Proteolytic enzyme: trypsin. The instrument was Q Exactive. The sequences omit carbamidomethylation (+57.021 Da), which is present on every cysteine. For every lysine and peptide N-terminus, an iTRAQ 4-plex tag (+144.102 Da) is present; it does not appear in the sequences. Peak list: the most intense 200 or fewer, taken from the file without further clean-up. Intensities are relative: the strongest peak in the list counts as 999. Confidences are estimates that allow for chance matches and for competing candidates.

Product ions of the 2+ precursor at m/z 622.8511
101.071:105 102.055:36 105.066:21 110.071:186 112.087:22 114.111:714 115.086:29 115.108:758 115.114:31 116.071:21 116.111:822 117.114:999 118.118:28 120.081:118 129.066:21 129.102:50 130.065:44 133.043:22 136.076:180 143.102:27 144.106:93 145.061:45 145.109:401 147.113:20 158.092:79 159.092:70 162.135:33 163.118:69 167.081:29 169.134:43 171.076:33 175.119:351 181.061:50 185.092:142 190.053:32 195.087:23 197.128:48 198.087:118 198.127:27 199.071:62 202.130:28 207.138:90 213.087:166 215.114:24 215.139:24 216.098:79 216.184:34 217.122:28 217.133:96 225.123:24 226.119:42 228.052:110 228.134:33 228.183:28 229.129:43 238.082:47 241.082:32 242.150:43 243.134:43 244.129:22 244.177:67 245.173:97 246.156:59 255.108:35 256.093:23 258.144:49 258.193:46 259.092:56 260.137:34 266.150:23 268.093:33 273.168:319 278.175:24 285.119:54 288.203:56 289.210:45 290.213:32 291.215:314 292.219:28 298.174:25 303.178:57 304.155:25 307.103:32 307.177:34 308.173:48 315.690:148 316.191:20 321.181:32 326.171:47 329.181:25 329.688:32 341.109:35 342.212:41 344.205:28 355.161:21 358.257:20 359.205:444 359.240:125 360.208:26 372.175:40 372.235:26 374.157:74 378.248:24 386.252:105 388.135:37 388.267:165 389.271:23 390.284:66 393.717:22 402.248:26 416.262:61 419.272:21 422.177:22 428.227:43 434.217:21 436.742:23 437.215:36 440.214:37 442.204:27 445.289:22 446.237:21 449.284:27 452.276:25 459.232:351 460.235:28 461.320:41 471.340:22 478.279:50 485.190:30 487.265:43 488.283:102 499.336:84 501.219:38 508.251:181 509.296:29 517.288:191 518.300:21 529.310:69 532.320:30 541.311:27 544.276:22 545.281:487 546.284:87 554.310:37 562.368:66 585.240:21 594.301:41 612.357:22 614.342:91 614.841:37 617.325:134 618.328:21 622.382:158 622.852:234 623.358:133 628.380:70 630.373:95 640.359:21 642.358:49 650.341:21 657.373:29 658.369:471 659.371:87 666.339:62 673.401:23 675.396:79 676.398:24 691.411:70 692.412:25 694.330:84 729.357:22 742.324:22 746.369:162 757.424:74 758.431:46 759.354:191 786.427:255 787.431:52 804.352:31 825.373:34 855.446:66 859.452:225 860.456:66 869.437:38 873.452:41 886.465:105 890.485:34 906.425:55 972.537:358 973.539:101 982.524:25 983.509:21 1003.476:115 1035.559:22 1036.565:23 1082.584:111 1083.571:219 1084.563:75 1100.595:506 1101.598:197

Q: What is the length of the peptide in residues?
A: Number of residues: 9.

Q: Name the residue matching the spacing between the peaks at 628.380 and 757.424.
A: A difference of 129.044 is observed; it matches glutamate (E), residue mass 129.043.

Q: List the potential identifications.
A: QLLEEELAR
Chance of being right: 99%
Could also be: none

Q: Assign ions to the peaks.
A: 101.071 imm Q; 102.055 imm E; 112.087 imm R-NH3; 114.111 reporter; 115.108 reporter; 115.114 reporter; 116.111 reporter; 117.114 reporter; 118.118 reporter isotope; 145.109 intact tag; 158.092 y1-NH3+; 175.119 y1+; 229.129 y2-NH3+; 245.173 a1+; 246.156 y2+; 273.168 b1+; 342.212 y3-NH3+; 358.257 a2+; 359.240 y3+; 372.175 int. LEE; 386.252 b2+; 388.135 int. EEE; 471.340 a3+; 488.283 y4+; 499.336 b3+; 501.219 int. LEEE; 614.342 prec-NH3++; 614.841 prec-NH3++ isotope; 617.325 y5+; 618.328 y5+ isotope; 622.852 prec++; 623.358 prec++ isotope; 628.380 b4+; 746.369 y6+; 757.424 b5+; 758.431 b5+ isotope; 859.452 y7+; 860.456 y7+ isotope; 869.437 b6-NH3+; 886.465 b6+; 972.537 y8+; 973.539 y8+ isotope; 982.524 b7-NH3+

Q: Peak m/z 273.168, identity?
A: m/z 273.168 is identified as b1+, representing the first residue (Q), charge 1+.

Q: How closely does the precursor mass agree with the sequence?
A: Since the calculated m/z is 622.8520, the error works out to -1.4 ppm.

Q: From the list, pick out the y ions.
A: y1, y2, y3, y4, y5, y6, y7 and y8.